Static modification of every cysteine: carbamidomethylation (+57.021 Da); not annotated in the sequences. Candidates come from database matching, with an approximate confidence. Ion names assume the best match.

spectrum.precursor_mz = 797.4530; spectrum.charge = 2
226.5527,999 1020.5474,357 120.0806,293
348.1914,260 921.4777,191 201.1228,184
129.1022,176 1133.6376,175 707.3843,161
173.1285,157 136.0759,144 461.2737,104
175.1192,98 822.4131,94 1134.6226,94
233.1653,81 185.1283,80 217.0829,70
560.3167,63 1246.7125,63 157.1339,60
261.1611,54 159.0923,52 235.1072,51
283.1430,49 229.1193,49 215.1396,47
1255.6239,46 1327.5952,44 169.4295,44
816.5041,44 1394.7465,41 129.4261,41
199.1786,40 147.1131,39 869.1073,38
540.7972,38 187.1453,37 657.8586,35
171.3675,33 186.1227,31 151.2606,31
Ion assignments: 175.1192 is y1 +R | 560.3167 is y6 | 707.3843 is y7 +F | 822.4131 is y8 +D | 921.4777 is y9 +V | 1020.5474 is y10 +V | 1133.6376 is y11 +I | 1246.7125 is y12 +L | 201.1228 is b2 +TV | 348.1914 is b3 +F | 461.2737 is b4 +L | 173.1285 is a2 | 233.1653 is int. FL-CO | 261.1611 is int. FL | 120.0806 is imm(F)
Match: TVFLIVVDFGVGTAR (confidence 99%)
Monoisotopic mass: 1592.8926 Da
Precursor error: -0.7 ppm
Intensity explained: 49%
Backbone bonds with an ion: 9 of 14
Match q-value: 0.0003
Measured neutral mass: 1592.891 Da
Order not shown by the fragments: T1-V2, G10-A14

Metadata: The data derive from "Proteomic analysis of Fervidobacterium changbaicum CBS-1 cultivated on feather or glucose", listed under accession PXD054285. Source organism: Fervidobacterium changbaicum. The sample: strain: CBS-1; genome: CP026721. Proteolysis: trypsin. Measurements were performed with Orbitrap Exploris 480 as the instrument.